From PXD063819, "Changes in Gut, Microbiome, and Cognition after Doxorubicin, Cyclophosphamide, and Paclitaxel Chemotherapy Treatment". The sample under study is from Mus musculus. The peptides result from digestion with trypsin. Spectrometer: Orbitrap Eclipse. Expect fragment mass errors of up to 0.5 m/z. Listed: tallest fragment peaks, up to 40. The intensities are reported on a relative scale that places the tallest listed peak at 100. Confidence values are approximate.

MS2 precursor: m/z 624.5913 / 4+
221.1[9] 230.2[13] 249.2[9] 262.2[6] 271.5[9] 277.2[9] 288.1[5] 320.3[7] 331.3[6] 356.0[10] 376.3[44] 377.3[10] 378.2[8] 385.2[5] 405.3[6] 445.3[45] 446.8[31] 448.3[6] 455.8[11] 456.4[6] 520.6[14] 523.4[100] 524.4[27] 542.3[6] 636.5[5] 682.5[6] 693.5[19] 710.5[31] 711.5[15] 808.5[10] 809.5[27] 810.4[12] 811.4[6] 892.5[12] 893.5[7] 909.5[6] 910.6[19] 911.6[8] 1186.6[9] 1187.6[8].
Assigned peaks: 376.3 [y1 +K[TMT6plex]], 523.4 [y2 +F], 262.2 [y2++], 636.5 [y3 +I], 693.5 [y4 +G], 808.5 [y5 +D], 909.5 [y6 +T], 331.3 [b1 +[TMT6plex]-T], 445.3 [b2 +N], 542.3 [b3 +P], 320.3 [b4++ +P], 710.5 [b5 +A], 356.0 [b5++], 809.5 [b6 +V], 910.6 [b7 +T], 1186.6 [b9 +FE], 682.5 [a5], 892.5 [b7-H2O or y6-NH3], 377.3 [y1 iso1], 524.4 [y2 iso1], 711.5 [b5 iso1], 810.4 [b6 iso1], 911.6 [b7 iso1], 1187.6 [b9 iso1]
Likeliest peptide: [TMT6plex]-TNPPAVTFELTGETDGIFK[TMT6plex]
Chance of being right: 0.99
PTMs: a TMT 6/10/11-plex tag on the N-terminus and a TMT 6/10/11-plex tag on K19 | Molecular formula: C108[13C]8H181N23[15N]2O35 | Monoisotopic mass: 2494.3361 Da | Mass error: -0.0 ppm | Share of listed intensity explained: 74% | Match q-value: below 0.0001 | Taxon: Mus musculus | Order taken from the database: F8-E9, L10-E13